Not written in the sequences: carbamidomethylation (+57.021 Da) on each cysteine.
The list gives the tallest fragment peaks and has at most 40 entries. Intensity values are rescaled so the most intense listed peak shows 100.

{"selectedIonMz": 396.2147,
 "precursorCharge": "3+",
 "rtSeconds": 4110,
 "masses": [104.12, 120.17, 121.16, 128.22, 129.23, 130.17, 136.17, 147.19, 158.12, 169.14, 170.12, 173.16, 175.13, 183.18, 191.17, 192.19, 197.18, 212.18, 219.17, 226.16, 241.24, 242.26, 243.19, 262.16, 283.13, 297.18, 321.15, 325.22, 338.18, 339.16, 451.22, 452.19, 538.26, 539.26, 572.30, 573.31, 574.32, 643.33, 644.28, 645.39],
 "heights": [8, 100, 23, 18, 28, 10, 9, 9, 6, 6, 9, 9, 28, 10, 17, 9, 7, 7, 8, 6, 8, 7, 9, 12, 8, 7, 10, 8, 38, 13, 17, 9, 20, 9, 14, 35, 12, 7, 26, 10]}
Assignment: MKLEFSIYR, probability 99%
Modified residues: none | Molecular formula: C55H87N13O14S | Mass error: +0.6 ppm | Stretches of unproven order: M1-F5
Interpreted peaks: 120.17 imm(F) | 136.17 imm(Y) | 158.12 y1-NH3 | 175.13 y1 | 226.16 y3²⁺ | 321.15 y2-NH3 | 325.22 b5²⁺ | 338.18 y2 | 451.22 y3 | 538.26 y4 | 539.26 y4 13C

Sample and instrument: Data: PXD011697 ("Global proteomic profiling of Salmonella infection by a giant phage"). The sample is from Salmonella phage SPN3US. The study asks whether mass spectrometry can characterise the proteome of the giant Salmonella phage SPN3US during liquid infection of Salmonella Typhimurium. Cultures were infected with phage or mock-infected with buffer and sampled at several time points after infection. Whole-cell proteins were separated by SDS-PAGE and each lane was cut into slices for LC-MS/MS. Sample conditions: material: cells; medium: M9CA medium with glucose. For digestion, trypsin was used. The spectra were recorded on Orbitrap Fusion Lumos. MS2 resolution: low (0.5 m/z tolerance).